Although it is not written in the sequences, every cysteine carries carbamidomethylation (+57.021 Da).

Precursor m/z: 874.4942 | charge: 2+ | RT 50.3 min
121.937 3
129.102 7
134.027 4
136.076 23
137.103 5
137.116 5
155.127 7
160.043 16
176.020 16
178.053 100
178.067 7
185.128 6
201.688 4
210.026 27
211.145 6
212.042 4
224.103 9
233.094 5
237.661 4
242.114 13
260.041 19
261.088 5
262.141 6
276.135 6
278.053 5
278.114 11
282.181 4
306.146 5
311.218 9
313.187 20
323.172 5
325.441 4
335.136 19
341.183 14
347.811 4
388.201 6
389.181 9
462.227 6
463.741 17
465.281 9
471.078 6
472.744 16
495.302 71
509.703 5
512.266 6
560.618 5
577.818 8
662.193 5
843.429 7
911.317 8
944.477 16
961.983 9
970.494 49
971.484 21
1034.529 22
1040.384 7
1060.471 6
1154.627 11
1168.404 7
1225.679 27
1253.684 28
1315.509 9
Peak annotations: y1-H2O at 137.12, y1 at 155.13, internal-PSG-H2O at 224.10, internal-PSG at 242.11, y3 at 311.22, internal-VPSG at 341.18, b9-H2O++ at 463.74, b9++ at 472.74, y5 at 495.30, b10-H2O++ at 512.27, b11++ at 577.82, b8 at 843.43, b9 at 944.48, b11 at 1154.63, b12 at 1253.68
Leading candidate: R[+10.0083]PPAAPENTPLVPSGVK[+8.0142] (55%)

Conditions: Species: Homo sapiens. The peptides come from proteins digested with trypsin. Measured on Q Exactive.